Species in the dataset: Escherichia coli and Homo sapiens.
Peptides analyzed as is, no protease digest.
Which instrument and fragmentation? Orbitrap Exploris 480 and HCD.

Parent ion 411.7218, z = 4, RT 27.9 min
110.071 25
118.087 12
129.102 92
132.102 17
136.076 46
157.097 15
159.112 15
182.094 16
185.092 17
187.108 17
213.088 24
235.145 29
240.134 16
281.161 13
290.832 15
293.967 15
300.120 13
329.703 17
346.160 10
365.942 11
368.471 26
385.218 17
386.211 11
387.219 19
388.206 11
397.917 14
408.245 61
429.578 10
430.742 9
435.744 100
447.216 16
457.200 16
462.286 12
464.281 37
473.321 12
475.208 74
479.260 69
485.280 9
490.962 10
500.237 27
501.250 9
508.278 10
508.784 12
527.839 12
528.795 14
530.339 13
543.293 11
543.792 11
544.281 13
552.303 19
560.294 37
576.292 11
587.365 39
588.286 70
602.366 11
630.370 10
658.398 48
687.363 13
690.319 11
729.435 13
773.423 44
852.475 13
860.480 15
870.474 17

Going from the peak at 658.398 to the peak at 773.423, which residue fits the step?
A residue mass of 115.027, that of aspartate (D), matches the observed gap of 115.025.

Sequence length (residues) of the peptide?
It has 16 residues.

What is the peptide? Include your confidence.
#1 RNCTIVSPDAGGAKRV (very high)

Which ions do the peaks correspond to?
118.09 is y1 +V; 473.32 is y4 +AKR; 530.34 is y5 +G; 587.37 is y6 +G; 658.40 is y7 +A; 329.70 is y7++; 773.42 is y8 +D; 387.22 is y8++; 870.47 is y9 +P; 435.74 is y9++; 290.83 is y9+++; 479.26 is y10++ +S; 528.80 is y11++ +V; 475.21 is b4; 588.29 is b5 +I; 687.36 is b6 +V; 852.48 is y9-H2O; 457.20 is b4-H2O; 346.16 is a3; 447.22 is a4; 560.29 is a5; 157.10 is internal SP-CO; 159.11 is internal VS-CO; 185.09 is internal SP; 187.11 is internal VS; 213.09 is internal PD; 300.12 is internal SPD

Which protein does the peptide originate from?
Ribose-phosphate pyrophosphokinase 1 (PRPS1, P60891, Homo sapiens), residues 163 to 178.

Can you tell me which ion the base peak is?
The peak at m/z 435.744 comes from y9++, that is, the last 9 residues (PDAGGAKRV), charge 2+.

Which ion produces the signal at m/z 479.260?
At m/z 479.260 the ion is y10++, which denotes the last 10 residues (SPDAGGAKRV), charge 2+.

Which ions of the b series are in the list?
b4, b5 and b6.